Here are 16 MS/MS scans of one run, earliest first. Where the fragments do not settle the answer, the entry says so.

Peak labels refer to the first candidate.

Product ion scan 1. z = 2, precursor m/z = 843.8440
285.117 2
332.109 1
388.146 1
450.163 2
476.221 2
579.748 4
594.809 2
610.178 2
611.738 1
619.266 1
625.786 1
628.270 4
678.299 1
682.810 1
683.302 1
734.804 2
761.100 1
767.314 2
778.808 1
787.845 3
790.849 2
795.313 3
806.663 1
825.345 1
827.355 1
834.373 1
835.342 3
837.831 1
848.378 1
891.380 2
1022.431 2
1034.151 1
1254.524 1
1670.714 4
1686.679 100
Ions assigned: 891.38 -> y8 | 1254.52 -> y11 +PHE | 678.30 -> y12²⁺ +T | 332.11 -> b3 +DSE | 619.27 -> y11-NH3²⁺ | 835.34 -> prec-NH3²⁺ | 1686.68 -> prec
Proposed peptide: DSETPHEDTEADANR
Estimated confidence: 0.60
Neutral mass: 1685.673 Da

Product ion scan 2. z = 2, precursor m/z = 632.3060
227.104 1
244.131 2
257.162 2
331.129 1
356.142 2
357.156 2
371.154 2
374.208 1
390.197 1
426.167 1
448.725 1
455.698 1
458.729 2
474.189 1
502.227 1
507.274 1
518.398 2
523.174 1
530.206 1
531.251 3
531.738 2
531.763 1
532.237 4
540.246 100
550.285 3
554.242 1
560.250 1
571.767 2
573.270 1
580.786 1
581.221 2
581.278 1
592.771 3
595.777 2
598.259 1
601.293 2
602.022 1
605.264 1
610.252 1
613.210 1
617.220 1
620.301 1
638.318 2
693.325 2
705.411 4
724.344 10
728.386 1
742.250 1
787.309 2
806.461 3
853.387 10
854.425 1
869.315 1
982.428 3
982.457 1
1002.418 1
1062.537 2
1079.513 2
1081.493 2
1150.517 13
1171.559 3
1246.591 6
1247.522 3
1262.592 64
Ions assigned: 550.29 -> y5 | 724.34 -> y7 +SS | 853.39 -> y8 +E | 982.43 -> y9 +E | 540.25 -> y10²⁺ +P | 1150.52 -> y11 +A | 257.16 -> y2-H2O | 227.10 -> int(PE) | 356.14 -> int(PEE) | 530.21 -> int(PEESS)
Proposed peptide: LAPEESSSSTQK
Estimated confidence: 0.99
Modified residues: none | Calculated mass: 1262.5990 Da | Explained intensity: 48% | Bonds covered: 6 of 11 | Neutral mass: 1262.597 Da

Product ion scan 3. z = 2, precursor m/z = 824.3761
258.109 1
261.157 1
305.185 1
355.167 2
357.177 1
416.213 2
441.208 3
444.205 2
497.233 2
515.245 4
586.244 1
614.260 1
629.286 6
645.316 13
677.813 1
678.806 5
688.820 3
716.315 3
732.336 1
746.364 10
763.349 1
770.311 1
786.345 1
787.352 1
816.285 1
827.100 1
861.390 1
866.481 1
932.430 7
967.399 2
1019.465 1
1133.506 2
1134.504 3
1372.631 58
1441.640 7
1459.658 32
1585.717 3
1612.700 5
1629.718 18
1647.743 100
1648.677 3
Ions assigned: 305.19 -> y3 +TGK | 645.32 -> y6 +PNE | 746.36 -> y7 +T | 861.39 -> y8 +D | 932.43 -> y9 +A | 1019.47 -> y10 +S | 1133.51 -> y11 +N | 1372.63 -> y14 +PAA | 1459.66 -> y15 +S | 444.21 -> b5 | 515.25 -> b6 +A | 629.29 -> b7 +N | 716.32 -> b8 +S | 787.35 -> b9 +A | 416.21 -> y4-H2O | 677.81 -> y14-H2O²⁺ | 1441.64 -> y15-H2O | 258.11 -> b3-H2O | 497.23 -> b6-H2O | 1647.74 -> prec | 357.18 -> int(TSPA) | 441.21 -> int(PAANS)
Proposed peptide: STSPAANSADTPNETGK
Estimated confidence: 0.99
Modified residues: none | Calculated mass: 1646.7384 Da | Explained intensity: 82% | Bonds covered: 10 of 16 | Neutral mass: 1646.738 Da

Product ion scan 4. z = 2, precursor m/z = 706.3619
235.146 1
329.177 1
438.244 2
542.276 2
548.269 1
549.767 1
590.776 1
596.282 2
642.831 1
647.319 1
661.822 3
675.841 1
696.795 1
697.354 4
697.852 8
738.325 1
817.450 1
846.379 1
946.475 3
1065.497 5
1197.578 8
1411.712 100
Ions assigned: 817.45 -> y7 | 946.48 -> y8 +E | 542.28 -> y9²⁺ +H | 1197.58 -> y10 +N | 329.18 -> b3 +TIN | 1065.50 -> b9 | 590.78 -> y10-NH3²⁺ | 647.32 -> y11-NH3²⁺ | 697.35 -> prec-H2O²⁺ | 697.85 -> prec-NH3²⁺ | 1411.71 -> prec
Proposed peptide: TINHENINEISK
Estimated confidence: 0.90
Modified residues: none | Calculated mass: 1410.7103 Da | Explained intensity: 89% | Bonds covered: 5 of 11 | Neutral mass: 1410.709 Da

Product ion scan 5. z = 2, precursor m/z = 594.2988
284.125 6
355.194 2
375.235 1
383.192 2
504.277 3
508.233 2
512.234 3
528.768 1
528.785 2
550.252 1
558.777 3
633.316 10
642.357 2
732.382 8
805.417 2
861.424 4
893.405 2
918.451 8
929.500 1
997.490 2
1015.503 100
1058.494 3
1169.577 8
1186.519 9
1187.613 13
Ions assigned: 375.24 -> y3 +SLR | 504.28 -> y4 +E | 633.32 -> y5 +E | 732.38 -> y6 +V | 861.42 -> y7 +E | 918.45 -> y8 +G | 1015.50 -> y9 +P | 558.78 -> y10²⁺ +T | 997.49 -> y9-H2O | 284.13 -> int(PGE) | 383.19 -> int(PGEV) | 512.23 -> int(PGEVE)
Proposed peptide: ATPGEVEESLR
Estimated confidence: 0.99
Modified residues: none | Calculated mass: 1186.5830 Da | Explained intensity: 75% | Bonds covered: 8 of 10 | Neutral mass: 1186.583 Da

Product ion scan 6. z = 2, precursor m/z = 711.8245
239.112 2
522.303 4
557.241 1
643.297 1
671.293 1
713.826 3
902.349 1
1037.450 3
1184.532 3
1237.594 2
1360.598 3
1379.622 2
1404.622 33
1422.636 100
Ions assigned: 522.30 -> y4 | 1037.45 -> y9 | 1184.53 -> y10 +F | 643.30 -> y11²⁺ +T | 239.11 -> b2 +HT | 557.24 -> b5 +FGN | 671.29 -> b6 +N | 1422.64 -> prec
Proposed peptide: HTFGNNDDSFIR
Estimated confidence: 0.90
Modified residues: none | Calculated mass: 1421.6324 Da | Explained intensity: 73% | Bonds covered: 6 of 11 | Neutral mass: 1421.634 Da

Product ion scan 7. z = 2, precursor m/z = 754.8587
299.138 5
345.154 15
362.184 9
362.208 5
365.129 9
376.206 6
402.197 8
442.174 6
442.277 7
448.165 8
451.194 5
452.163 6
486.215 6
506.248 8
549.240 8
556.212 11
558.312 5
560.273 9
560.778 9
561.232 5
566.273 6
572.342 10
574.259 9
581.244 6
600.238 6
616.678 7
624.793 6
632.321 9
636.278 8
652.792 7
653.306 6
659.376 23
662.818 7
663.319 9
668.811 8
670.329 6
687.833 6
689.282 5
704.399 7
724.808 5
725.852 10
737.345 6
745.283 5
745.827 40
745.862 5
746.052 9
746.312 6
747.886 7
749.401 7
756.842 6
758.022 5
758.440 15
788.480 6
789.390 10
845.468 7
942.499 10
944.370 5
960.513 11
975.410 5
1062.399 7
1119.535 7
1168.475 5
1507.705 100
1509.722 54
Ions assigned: 362.21 -> y3 +SQK | 572.34 -> y5 +PL | 659.38 -> y6 +S | 758.44 -> y7 +V | 845.47 -> y8 +S | 1119.54 -> y10 +C(+57.02)N | 560.27 -> y10²⁺ | 942.50 -> y9-NH3 | 624.79 -> y11-H2O²⁺ | 653.31 -> y12-H2O²⁺ | 745.86 -> prec-H2O²⁺ | 560.78 -> y10²⁺ M+1
Proposed peptide: ANGFC(+57.02)NSVSPLSQK
Estimated confidence: 0.90
Modified residues: carbamidomethylation on C5 | Calculated mass: 1507.7089 Da | Explained intensity: 17% | Bonds covered: 6 of 13 | Neutral mass: 1507.703 Da

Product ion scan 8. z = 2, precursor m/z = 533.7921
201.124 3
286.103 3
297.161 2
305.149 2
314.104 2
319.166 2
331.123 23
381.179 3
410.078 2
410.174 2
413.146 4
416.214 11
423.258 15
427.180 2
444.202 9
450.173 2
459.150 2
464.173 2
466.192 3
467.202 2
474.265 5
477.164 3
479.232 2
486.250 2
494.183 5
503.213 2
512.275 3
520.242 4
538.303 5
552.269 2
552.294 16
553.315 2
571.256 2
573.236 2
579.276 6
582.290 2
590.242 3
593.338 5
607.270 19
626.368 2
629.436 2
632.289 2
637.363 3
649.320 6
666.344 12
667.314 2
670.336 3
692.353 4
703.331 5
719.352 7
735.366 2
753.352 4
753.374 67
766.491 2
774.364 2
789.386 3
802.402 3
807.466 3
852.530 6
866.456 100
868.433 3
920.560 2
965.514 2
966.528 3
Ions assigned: 423.26 -> y3 +YLK | 552.29 -> y4 +E | 666.34 -> y5 +N | 753.37 -> y6 +S | 866.46 -> y7 +L | 965.51 -> y8 +V | 201.12 -> b2 +TV | 649.32 -> y5-NH3 | 735.37 -> y6-H2O | 474.27 -> y8-H2O²⁺ | 789.39 -> b7-H2O | 331.12 -> int(SNE) | 494.18 -> int(SNEY) | 520.24 -> int(NEYL)
Proposed peptide: TVLSNEYLK
Estimated confidence: 0.99
Modified residues: none | Calculated mass: 1065.5706 Da | Explained intensity: 60% | Bonds covered: 6 of 8 | Neutral mass: 1065.570 Da

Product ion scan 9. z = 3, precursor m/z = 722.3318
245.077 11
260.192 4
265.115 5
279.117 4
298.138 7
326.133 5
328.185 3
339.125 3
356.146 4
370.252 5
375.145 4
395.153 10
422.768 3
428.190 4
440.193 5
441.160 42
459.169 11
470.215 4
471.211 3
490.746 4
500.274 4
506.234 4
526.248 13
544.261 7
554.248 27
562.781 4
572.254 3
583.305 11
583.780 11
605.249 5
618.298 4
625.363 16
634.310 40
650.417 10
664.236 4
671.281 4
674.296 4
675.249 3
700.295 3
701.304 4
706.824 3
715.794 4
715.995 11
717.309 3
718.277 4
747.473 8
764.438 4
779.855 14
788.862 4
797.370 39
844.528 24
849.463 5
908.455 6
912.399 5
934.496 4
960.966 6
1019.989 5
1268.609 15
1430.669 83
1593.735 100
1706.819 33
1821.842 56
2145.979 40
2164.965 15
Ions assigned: 260.19 -> y2 +LK | 625.36 -> y5 +HEV | 849.46 -> y7 +SH | 490.75 -> y8²⁺ +M | 583.78 -> y10²⁺ +GE | 634.31 -> y11²⁺ +T | 1430.67 -> y12 +Y | 1593.74 -> y13 +Y | 797.37 -> y13²⁺ | 1706.82 -> y14 +L | 1821.84 -> y15 +D | 960.97 -> y16²⁺ +V | 245.08 -> b2 +ED | 459.17 -> b4 +VD | 572.25 -> b5 +L | 706.82 -> y12-H2O²⁺ | 788.86 -> y13-NH3²⁺ | 326.13 -> b3-H2O | 441.16 -> b4-H2O | 554.25 -> b5-H2O | 717.31 -> b6-H2O | 544.26 -> a5 | 328.19 -> int(VDL)
Proposed peptide: EDVDLYYTGEMSHHEVLK
Estimated confidence: 0.99
Modified residues: none | Calculated mass: 2163.9783 Da | Explained intensity: 63% | Bonds covered: 11 of 17 | Neutral mass: 2163.974 Da

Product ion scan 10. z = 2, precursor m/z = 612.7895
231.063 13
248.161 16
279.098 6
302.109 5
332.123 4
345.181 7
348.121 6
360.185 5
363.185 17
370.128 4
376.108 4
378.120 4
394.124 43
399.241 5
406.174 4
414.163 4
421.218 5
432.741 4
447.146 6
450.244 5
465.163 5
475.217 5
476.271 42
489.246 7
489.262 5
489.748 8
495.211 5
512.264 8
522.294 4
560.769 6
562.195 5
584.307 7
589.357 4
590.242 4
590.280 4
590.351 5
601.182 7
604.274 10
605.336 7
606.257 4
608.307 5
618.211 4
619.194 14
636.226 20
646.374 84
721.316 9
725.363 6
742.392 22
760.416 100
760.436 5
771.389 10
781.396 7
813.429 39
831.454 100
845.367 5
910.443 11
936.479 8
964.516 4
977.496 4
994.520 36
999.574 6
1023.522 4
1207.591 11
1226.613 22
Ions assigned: 248.16 -> y2 +TK | 363.19 -> y3 +D | 476.27 -> y4 +L | 589.36 -> y5 +L | 646.37 -> y6 +G | 760.42 -> y7 +N | 831.45 -> y8 +A | 994.52 -> y9 +Y | 231.06 -> b2 +DD | 394.12 -> b3 +Y | 465.16 -> b4 +A | 636.23 -> b6 +NG | 345.18 -> y3-H2O | 977.50 -> y9-NH3 | 489.25 -> y9-NH3²⁺ | 376.11 -> b3-H2O | 447.15 -> b4-H2O | 618.21 -> b6-H2O | 619.19 -> b6-NH3 | 845.37 -> b8-NH3 | 604.27 -> prec-NH3²⁺ | 279.10 -> int(DY) | 406.17 -> int(YANG) | 489.75 -> y9-NH3²⁺ M+1
Proposed peptide: DDYANGLLDTK
Estimated confidence: 0.99
Modified residues: none | Calculated mass: 1223.5670 Da | Explained intensity: 65% | Bonds covered: 8 of 10 | Neutral mass: 1223.564 Da

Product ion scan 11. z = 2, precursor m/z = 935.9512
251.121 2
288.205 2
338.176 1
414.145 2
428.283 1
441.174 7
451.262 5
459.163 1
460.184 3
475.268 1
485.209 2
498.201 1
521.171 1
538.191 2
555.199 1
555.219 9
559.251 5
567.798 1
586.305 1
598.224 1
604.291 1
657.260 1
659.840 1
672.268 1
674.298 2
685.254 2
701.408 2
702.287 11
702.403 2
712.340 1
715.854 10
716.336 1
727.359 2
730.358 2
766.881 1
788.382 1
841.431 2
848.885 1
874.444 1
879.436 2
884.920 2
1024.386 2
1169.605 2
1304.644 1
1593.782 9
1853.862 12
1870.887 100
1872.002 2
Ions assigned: 288.21 -> y2 +LR | 451.26 -> y3 +Y | 701.41 -> y5 +HL | 1169.61 -> y9 | 715.85 -> y11²⁺ +NF | 1593.78 -> y12 +Y | 441.17 -> b3 +NYY | 555.22 -> b4 +N | 702.29 -> b5 +F | 848.89 -> b13²⁺ | 788.38 -> y12-H2O²⁺ | 538.19 -> b4-NH3 | 685.25 -> b5-NH3 | 1870.89 -> prec
Proposed peptide: NYYNFPNEQHLYLR
Estimated confidence: 0.90
Modified residues: none | Calculated mass: 1869.8798 Da | Explained intensity: 71% | Bonds covered: 8 of 13 | Neutral mass: 1869.888 Da

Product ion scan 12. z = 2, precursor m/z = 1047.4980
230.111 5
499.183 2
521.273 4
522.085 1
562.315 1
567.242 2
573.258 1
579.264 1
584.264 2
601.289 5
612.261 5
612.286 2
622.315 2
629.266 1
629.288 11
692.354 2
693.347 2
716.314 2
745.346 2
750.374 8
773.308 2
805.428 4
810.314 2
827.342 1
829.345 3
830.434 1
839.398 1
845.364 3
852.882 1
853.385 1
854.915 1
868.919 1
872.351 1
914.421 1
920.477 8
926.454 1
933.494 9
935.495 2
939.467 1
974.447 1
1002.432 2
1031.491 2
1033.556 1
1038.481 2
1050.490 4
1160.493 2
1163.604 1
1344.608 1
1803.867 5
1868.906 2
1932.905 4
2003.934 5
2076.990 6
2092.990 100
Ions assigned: 521.27 -> y4 | 622.32 -> y5 +T | 693.35 -> y6 +A | 750.37 -> y7 +G | 920.48 -> y9 +GI | 1033.56 -> y10 +I | 939.47 -> y18²⁺ | 629.29 -> b6 | 716.31 -> b7 +S | 845.36 -> b8 +E | 1344.61 -> b13 | 499.18 -> b5-NH3 | 612.26 -> b6-NH3 | 827.34 -> b8-H2O | 601.29 -> a6 | 1038.48 -> prec-H2O²⁺ | 230.11 -> int(GAT)
Proposed peptide: TDANNISESEIGIGATSTWK
Estimated confidence: 0.99
Modified residues: none | Calculated mass: 2092.9913 Da | Explained intensity: 26% | Bonds covered: 10 of 19 | Neutral mass: 2092.981 Da

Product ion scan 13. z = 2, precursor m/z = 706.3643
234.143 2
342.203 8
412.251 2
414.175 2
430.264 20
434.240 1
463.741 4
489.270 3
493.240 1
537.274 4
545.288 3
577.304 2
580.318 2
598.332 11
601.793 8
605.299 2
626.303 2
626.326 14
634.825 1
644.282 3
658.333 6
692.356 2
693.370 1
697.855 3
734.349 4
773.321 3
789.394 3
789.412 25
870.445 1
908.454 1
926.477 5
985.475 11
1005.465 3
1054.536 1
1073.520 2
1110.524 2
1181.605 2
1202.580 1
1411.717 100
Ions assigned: 489.27 -> y9²⁺ | 605.30 -> b5 | 734.35 -> b6 +E | 1005.47 -> b9 +VGD | 789.41 -> y7-H2O | 697.86 -> prec-NH3²⁺ | 1411.72 -> prec
Proposed peptide: RDYGLEVGDFIK
Estimated confidence: 0.90
Modified residues: none | Calculated mass: 1410.7143 Da | Explained intensity: 51% | Bonds covered: 4 of 11 | Neutral mass: 1410.714 Da

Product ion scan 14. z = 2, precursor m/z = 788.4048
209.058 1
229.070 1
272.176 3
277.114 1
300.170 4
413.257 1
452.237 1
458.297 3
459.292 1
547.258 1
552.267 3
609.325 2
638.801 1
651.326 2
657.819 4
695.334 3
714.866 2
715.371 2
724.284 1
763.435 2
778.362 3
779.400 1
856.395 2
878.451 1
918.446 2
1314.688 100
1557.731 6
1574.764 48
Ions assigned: 458.30 -> y4 | 763.44 -> y7 +GFT | 878.45 -> y8 +D | 609.33 -> y11²⁺ +PIE | 1314.69 -> y12 +P | 714.87 -> y13²⁺ +N | 779.40 -> prec-H2O²⁺ | 552.27 -> int(PPIED) | 715.37 -> y13²⁺ M+1
Proposed peptide: FNPPIEDGFTPLTK
Estimated confidence: 0.90
Modified residues: none | Calculated mass: 1574.7981 Da | Explained intensity: 57% | Bonds covered: 6 of 13 | Neutral mass: 1574.795 Da

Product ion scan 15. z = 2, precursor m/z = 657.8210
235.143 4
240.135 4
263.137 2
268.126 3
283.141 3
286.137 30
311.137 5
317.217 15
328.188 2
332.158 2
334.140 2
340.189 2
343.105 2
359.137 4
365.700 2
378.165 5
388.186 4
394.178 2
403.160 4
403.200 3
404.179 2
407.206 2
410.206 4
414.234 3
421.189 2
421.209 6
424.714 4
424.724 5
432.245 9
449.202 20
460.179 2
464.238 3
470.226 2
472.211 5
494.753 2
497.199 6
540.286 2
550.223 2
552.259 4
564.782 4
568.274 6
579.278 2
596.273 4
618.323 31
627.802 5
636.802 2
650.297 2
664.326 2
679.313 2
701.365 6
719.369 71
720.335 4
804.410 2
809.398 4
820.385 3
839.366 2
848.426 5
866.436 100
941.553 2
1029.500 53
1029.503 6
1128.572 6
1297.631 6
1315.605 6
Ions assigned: 317.22 -> y3 +GIK | 432.25 -> y4 +D | 618.32 -> y5 +W | 719.37 -> y6 +T | 866.44 -> y7 +F | 1029.50 -> y8 +Y | 1128.57 -> y9 +V | 564.78 -> y9²⁺ | 286.14 -> b3 +ADV | 449.20 -> b4 +Y | 596.27 -> b5 +F | 414.23 -> y4-H2O | 701.37 -> y6-H2O | 848.43 -> y7-H2O | 424.71 -> y7-H2O²⁺ | 268.13 -> b3-H2O | 679.31 -> b6-H2O | 421.21 -> a4 | 568.27 -> a5 | 235.14 -> int(VY-CO) | 263.14 -> int(VY) | 283.14 -> int(YF-CO) | 311.14 -> int(YF) | 378.17 -> int(DVY) | 403.16 -> int(TWD) | 410.21 -> int(VYF) | 460.18 -> int(TWDG)
Proposed peptide: ADVYFTWDGIK
Estimated confidence: 0.99
Modified residues: none | Calculated mass: 1313.6292 Da | Explained intensity: 69% | Bonds covered: 7 of 10 | Neutral mass: 1313.627 Da

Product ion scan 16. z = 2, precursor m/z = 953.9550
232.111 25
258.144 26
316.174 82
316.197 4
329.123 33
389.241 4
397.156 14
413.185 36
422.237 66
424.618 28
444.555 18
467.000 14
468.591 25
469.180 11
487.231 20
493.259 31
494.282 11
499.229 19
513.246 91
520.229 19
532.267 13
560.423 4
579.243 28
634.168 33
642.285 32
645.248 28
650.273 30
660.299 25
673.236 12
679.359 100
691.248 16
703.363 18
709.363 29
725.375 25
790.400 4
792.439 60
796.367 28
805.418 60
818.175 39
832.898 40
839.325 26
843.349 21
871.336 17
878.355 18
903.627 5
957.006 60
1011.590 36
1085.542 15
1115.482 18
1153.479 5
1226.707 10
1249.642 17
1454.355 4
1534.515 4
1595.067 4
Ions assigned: 422.24 -> y3 +FQK | 679.36 -> y5 +WA | 792.44 -> y6 +L | 796.37 -> y12²⁺ | 316.17 -> b3 +MIA | 660.30 -> b6 +TNE | 1115.48 -> b9 +YEY | 258.14 -> y2-NH3 | 513.25 -> b5-H2O | 642.29 -> b6-H2O
Proposed peptide: MIATNEYEYLWAFQK
Estimated confidence: 0.90
Modified residues: none | Calculated mass: 1905.8971 Da | Explained intensity: 36% | Bonds covered: 5 of 14 | Neutral mass: 1905.895 Da

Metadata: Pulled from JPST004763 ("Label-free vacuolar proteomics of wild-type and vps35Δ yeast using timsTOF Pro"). The origin of the sample is Saccharomyces cerevisiae. Vacuoles were isolated from wild-type and vps35 deletion Saccharomyces cerevisiae grown to stationary phase and analysed by label-free proteomics. The aim was to identify retromer cargoes that accumulate in vacuoles when the retromer subunit Vps35 is missing. Sample conditions: strain: BY4741; material: isolated vacuoles; genotype: vps35 deletion; time: stationary phase. For digestion, trypsin was used. Run on timsTOF Pro.